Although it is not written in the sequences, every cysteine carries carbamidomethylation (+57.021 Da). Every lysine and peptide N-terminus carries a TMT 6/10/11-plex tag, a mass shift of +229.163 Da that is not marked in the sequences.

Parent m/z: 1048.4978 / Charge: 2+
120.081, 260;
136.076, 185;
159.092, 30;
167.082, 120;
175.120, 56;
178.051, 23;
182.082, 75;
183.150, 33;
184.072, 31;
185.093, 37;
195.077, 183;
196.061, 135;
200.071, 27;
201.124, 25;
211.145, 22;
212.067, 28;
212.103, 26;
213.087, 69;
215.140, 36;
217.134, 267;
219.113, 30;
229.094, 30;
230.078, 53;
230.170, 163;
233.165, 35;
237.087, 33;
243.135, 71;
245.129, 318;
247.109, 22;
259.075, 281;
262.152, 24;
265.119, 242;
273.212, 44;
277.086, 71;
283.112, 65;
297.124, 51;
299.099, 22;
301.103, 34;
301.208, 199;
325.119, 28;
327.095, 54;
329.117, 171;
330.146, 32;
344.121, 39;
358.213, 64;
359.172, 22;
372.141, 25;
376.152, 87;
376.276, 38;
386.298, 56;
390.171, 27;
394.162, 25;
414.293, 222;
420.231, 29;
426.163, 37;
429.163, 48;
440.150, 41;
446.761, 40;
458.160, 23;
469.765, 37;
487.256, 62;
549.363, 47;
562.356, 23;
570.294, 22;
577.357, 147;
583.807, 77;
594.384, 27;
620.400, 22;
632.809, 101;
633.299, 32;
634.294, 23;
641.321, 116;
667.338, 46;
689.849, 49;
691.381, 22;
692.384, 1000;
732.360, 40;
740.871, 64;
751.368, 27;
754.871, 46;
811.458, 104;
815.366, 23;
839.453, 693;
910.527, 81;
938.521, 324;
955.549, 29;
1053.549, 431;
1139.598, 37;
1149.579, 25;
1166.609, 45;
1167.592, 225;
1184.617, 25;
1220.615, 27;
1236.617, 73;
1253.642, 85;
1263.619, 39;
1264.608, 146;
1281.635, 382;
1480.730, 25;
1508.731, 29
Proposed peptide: ALYDFVDNNPFIEM[Oxidation]Y (very strong, 99%)
Elemental formula: C95[13C]4H139N18[15N]O29S; Matched intensity: 74%; From protein: GM14349p (anon-WO0153538.36, Q9VAC1); Protein positions: 315-329; Specificity: one end was not made by the enzyme; Order not shown by the fragments: P10-I12
Peaks accounted for: b4 at 692.384 | b5 at 839.453 | b7 at 1053.549 | b9 at 1281.635 | b6 at 938.521 | internal PF at 245.129 | internal EM[Oxidation]-18 at 259.075 | internal PF-28 at 217.134 | imm F at 120.081 | y2-64 at 265.119 | b8 at 1167.592 | b2 at 414.293 | b1 at 301.208 | imm Y at 136.076 | y2 at 329.117 | intact tag at 230.170 | b3 at 577.357 | b9-17 at 1264.608 | a5 at 811.458 | a9 at 1253.642 | a6 at 910.527 | y1 at 182.082 | internal IE at 243.135 | internal EM[Oxidation] at 277.086 | internal PFI at 358.213 | internal PFIE at 487.256 | a2 at 386.298 | internal DN at 230.078 | a3 at 549.363 | a1 at 273.212 | y3-18 at 440.150 | b9-18 at 1263.619 | internal DNN at 344.121 | a8 at 1139.598 | internal IE-28 at 215.140 | internal NN at 229.094 | b11-17 at 1508.731 | internal IEM[Oxidation] at 390.171 | y6-64 at 751.368 | internal NP at 212.103 | b8-18 at 1149.579 | y3-64 at 394.162 | y3 at 458.160 | internal PFIEM[Oxidation] at 634.294 | y6 at 815.366 | internal NPF at 359.172

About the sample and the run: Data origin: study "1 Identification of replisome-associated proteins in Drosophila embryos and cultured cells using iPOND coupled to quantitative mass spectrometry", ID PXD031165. The sample material stems from Drosophila melanogaster. Sample conditions: extract: iPOND streptavidin pull-down of EdU-labelled nascent chromatin; multiplexed conditions: EdU pulse and thymidine chase replicates. Protease for the digest: trypsin. The fragmentation method was HCD.